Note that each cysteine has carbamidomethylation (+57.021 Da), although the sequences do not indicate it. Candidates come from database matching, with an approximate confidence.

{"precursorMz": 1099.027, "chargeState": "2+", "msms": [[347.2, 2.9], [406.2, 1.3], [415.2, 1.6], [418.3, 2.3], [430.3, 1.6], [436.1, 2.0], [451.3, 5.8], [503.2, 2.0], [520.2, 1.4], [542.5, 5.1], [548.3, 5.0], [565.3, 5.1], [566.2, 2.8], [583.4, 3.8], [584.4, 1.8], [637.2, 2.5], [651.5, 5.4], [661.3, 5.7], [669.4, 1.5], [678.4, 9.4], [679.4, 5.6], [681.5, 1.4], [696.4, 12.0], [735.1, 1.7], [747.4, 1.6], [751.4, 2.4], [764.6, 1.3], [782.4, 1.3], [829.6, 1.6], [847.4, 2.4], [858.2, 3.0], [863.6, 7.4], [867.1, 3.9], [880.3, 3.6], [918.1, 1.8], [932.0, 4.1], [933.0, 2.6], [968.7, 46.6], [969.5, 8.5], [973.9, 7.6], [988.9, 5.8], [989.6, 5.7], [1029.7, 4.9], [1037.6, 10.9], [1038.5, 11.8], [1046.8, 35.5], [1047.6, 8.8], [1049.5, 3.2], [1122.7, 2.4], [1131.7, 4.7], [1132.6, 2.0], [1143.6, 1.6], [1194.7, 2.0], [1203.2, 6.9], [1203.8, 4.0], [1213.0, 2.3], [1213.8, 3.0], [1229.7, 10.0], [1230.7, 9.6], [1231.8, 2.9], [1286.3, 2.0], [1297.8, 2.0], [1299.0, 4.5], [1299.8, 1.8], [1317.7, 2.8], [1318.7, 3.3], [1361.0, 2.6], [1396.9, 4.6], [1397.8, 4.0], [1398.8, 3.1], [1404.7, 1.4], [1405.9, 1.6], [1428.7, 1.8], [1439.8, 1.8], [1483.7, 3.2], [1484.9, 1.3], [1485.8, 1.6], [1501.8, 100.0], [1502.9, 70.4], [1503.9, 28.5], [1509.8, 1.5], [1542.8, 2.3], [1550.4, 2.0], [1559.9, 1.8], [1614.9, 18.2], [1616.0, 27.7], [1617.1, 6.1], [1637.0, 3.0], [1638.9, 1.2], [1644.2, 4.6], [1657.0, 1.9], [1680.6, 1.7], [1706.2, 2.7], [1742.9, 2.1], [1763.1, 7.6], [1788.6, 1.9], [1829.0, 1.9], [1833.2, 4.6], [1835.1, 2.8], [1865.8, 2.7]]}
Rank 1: SYNAFLPSDAYPTDISHLVS [very high, 99%]
Mods: none
Intensity explained: 58%
Backbone bonds with an ion: 8 of 19
From protein: GDSL esterase/lipase (D5086_0000128040, A0A4U5Q7X1)
Residues: 340-359
Fragment annotation:
y14 1501.8
y14 M+1 1502.9
y9 968.7
b19^2+ or y19-H2O^2+ 1046.8
y15 1614.9
b6 696.4
a10 1038.5
b19-H2O^2+ 1037.6
b11 1229.7
b11 M+1 1230.7
b6-H2O 678.4
y9 M+1 969.5
b8-NH3 863.6
b5-H2O 565.3
y5 542.5
y10 1131.7
b5 583.4
b10-NH3 1049.5
b3-H2O 347.2
y12 1317.7
b14 1542.8
b4-H2O 418.3
b16 1742.9
y10 M+1 1132.6
b5 M+1 584.4
y12-H2O 1299.8

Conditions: The sample comes from Populus tremula x Populus alba. Experimental condition: strain: INRA 717-1B4; material: leaf; extract: chitin bead affinity pull-down, SDS-PAGE gel slice in-gel tryptic digest. The digest was prepared with trypsin. Acquisition was done on LTQ Orbitrap Velos. Fragment tolerance: 0.5 m/z.